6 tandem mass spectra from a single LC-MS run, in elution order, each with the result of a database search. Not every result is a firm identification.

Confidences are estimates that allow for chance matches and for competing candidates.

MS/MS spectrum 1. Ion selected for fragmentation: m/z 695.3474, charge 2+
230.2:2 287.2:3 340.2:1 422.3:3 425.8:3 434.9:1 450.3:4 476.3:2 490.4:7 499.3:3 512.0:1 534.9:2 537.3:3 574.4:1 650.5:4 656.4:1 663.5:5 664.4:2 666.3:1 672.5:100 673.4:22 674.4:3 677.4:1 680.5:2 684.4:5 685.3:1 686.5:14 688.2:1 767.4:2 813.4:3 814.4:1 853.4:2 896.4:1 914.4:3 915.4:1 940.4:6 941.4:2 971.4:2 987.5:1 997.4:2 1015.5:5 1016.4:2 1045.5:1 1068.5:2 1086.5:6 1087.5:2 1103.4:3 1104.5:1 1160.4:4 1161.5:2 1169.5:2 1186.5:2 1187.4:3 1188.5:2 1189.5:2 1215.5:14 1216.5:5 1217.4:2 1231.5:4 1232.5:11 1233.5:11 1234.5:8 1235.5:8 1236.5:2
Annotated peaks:
853.4,y7
940.4,y8 +S
1103.4,y9 +Y
287.2,b1 +[+229.1629]-G
450.3,b2 +Y
537.3,b3 +S
684.4,b4 +F
813.4,b5 +T[+27.9949]
914.4,b6 +T
1015.5,b7 +T
1215.5,b9 +AE
1068.5,b8-18
422.3,a2
686.5,parent-18^2+
685.3,b4 M+1
814.4,b5 M+1
915.4,b6 M+1
941.4,y8 M+1
1016.4,b7 M+1
1104.5,y9 M+1
1216.5,b9 M+1
Peptide: [+229.1629]-GYSFT[+27.9949]TTAER
ID confidence: 60%
Other candidates: [+229.1629]-GYSFTT[+27.9949]TAER [30%]

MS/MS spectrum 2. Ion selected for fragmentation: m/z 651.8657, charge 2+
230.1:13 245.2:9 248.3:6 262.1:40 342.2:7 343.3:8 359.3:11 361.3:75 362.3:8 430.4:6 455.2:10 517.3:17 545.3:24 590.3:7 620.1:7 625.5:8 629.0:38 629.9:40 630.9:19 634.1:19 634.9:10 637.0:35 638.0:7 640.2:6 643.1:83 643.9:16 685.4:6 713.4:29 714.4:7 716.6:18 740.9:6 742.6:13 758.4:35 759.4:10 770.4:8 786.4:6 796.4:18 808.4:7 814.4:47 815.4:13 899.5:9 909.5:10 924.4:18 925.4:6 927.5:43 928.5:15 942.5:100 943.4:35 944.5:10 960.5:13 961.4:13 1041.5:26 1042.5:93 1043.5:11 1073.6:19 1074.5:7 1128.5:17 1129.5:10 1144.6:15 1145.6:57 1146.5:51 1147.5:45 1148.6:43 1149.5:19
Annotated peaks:
262.1,y2 +SR
590.3,y5 +TLN
758.4,y7 +PA
960.5,y9 +SS[+27.9949]
343.3,b1 +[+229.1629]-L
430.4,b2 +S
545.3,b3 +S[+27.9949]
713.4,b5 +PA
814.4,b6 +T
927.5,b7 +L
1041.5,b8 +N
1128.5,b9 +S
245.2,y2-17
796.4,b6-18
909.5,b7-18
517.3,a3
685.4,a5
786.4,a6
899.5,a7
643.1,parent-18^2+
714.4,b5 M+1
759.4,y7 M+1
815.4,b6 M+1
928.5,b7 M+1
1129.5,b9 M+1
Peptide: [+229.1629]-LSS[+27.9949]PATLNSR
ID confidence: 75%
Other candidates: [+229.1629]-LS[+27.9949]SPATLNSR [10%]; another sequence or form [15%]

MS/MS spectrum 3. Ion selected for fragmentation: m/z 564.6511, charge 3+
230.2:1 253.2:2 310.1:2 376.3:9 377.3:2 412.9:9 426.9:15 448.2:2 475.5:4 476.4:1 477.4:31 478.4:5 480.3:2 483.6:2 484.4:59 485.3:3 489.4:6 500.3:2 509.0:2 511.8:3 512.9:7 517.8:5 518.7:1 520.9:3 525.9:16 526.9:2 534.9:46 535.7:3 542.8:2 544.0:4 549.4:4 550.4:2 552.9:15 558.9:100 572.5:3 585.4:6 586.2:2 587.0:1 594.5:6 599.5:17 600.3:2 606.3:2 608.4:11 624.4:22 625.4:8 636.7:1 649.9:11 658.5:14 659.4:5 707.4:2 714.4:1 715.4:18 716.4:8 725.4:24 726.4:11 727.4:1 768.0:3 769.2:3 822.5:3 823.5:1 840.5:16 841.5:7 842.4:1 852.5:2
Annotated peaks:
376.3,y1 +K[+229.1629]
477.4,y2 +T
624.4,y3 +F
725.4,y4 +T
840.5,y5 +D
489.4,y6^2+ +H
517.8,y7^2+ +G
658.5,b4
715.4,b5 +G
852.5,b6 +H
426.9,b6^2+
484.4,b7^2+ +D
534.9,b8^2+ +T
608.4,b9^2+ +F
707.4,y4-18
822.5,y5-18
525.9,b8-18^2+
599.5,b9-18^2+
649.9,b10-18^2+
558.9,parent-18^3+
377.3,y1 M+1
478.4,y2 M+1
625.4,y3 M+1
659.4,b4 M+1
716.4,b5 M+1
726.4,y4 M+1
823.5,y5-18 M+1
841.5,y5 M+1
Peptide: [+229.1629]-S[+27.9949]TLVGHDTFTK[+229.1629]
ID confidence: 50%
Other candidates: [+229.1629]-ST[+27.9949]LVGHDTFTK[+229.1629] [35%]

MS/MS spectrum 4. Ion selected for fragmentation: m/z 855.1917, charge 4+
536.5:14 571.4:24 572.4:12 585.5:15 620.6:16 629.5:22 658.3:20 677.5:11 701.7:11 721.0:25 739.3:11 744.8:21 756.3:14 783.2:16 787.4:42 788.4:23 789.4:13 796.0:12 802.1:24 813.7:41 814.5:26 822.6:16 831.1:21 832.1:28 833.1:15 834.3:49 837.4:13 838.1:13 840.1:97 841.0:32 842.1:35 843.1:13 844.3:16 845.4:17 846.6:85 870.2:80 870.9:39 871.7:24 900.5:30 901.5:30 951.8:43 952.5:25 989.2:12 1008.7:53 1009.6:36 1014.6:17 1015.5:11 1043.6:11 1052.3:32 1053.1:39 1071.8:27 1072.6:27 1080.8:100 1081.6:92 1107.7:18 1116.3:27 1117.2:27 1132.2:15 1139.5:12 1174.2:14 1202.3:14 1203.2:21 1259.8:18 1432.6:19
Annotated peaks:
677.5,y9^2+
813.7,y12^2+ +NAS
870.2,y13^2+ +I
951.8,y14^2+ +Y
1008.7,y15^2+ +N
1052.3,y16^2+ +S
1080.8,y17^2+ +G
1116.3,y18^2+ +A
1202.3,y20^2+ +GD
571.4,b3 +[+229.1629]-VEL
658.3,b4 +S
787.4,b5 +E
900.5,b6 +I
1014.6,b7 +N
840.1,b14^2+
989.2,b17^2+ +INA
831.1,b14-18^2+
721.0,y10^2+ or y17^3+
1071.8,b8 or y17-18^2+
788.4,b5 M+1
1015.5,b7 M+1
Peptide: [+229.1629]-VELSEINGDAGSNYINASYIDGFK[+229.1629]EPR as its M+1 isotope
ID confidence: 90%
Other candidates: [+229.1629]-VELSEIN[+0.9840]GDAGSNYINASYIDGFK[+229.1629]EPR [5%]

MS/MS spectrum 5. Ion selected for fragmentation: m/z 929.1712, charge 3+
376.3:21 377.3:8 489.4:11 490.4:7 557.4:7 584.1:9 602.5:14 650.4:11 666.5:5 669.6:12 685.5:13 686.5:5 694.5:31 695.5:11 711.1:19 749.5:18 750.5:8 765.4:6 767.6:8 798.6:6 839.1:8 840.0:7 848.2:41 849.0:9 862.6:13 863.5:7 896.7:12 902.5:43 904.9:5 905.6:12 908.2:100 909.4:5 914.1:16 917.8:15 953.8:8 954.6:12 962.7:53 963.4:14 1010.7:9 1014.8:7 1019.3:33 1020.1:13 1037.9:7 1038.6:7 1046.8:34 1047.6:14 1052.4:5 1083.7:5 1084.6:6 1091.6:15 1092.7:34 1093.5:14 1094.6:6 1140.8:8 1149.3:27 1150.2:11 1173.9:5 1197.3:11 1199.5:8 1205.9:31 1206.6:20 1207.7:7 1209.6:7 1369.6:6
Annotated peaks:
376.3,y1 +K[+229.1629]
602.5,y3 +LI
749.5,y4 +M[+15.9949]
862.6,y5 +I
1091.6,y7 +ND
1046.8,y16^2+
557.4,b3 +[+229.1629]-IIT
694.5,b4 +H
905.6,b6 +PN
584.1,b8^2+ +FN
669.6,b10^2+ +GN
848.2,b13^2+ +T[+27.9949]LD
904.9,b14^2+ +N
962.7,b15^2+ +D
1019.3,b16^2+ +I
1092.7,b17^2+ +M[+15.9949]
1149.3,b18^2+ +L
1205.9,b19^2+ +I
839.1,b13-18^2+
1083.7,b17-18^2+
666.5,a4
489.4,y2 or y6^2+
377.3,y1 M+1
695.5,b4 M+1
750.5,y4 M+1
863.5,y5 M+1
Peptide: [+229.1629]-IITHPNFNGNT[+27.9949]LDNDIM[+15.9949]LIK[+229.1629]
ID confidence: 85%
Other candidates: another sequence or form [15%]

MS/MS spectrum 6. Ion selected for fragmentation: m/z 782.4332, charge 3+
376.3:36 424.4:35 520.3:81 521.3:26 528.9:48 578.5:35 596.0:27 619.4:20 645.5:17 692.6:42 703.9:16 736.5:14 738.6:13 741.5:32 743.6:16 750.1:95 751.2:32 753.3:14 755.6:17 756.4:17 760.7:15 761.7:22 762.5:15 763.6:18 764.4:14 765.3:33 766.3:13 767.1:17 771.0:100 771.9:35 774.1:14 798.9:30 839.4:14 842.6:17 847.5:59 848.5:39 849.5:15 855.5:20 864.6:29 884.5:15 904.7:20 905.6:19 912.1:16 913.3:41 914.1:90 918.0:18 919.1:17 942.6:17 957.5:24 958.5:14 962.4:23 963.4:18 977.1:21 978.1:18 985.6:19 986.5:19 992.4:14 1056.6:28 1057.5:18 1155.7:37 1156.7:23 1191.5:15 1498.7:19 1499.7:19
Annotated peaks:
376.3,y1 +K[+229.1629]
520.3,y3 +GS
619.4,y4 +V
847.5,y6 +PM
424.4,y6^2+
962.4,y7 +D
596.0,y9^2+ +NN
645.5,y10^2+ +V
842.6,b6
957.5,b7 +D
1056.6,b8 +V
528.9,b8^2+
1155.7,b9 +V
578.5,b9^2+
692.6,b11^2+ +NN
1498.7,b12 +D
750.1,b12^2+
798.9,b13^2+ +P
913.3,b15^2+ +MV
985.6,b17^2+ +GS
521.3,y3 M+1
848.5,y6 M+1
958.5,b7 M+1
1057.5,b8 M+1
1156.7,b9 M+1
1499.7,b12 M+1
Peptide: [+229.1629]-LITS[+27.9949]VADVVNNDPMVGSK[+229.1629]
ID confidence: 50%
Other candidates: [+229.1629]-LIT[+27.9949]SVADVVNNDPMVGSK[+229.1629] [35%]; another sequence or form [15%]

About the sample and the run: Sampled organism(s): Homo sapiens. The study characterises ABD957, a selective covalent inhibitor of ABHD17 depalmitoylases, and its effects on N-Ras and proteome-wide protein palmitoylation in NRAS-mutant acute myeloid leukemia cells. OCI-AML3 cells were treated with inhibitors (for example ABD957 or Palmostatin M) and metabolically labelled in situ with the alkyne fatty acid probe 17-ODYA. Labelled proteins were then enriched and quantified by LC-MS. Experimental condition: strain: OCI-AML3; material: cells. Proteolysis: trypsin. Precursors were fragmented using CID. Fragment masses are of low resolution, good to about 0.5 m/z.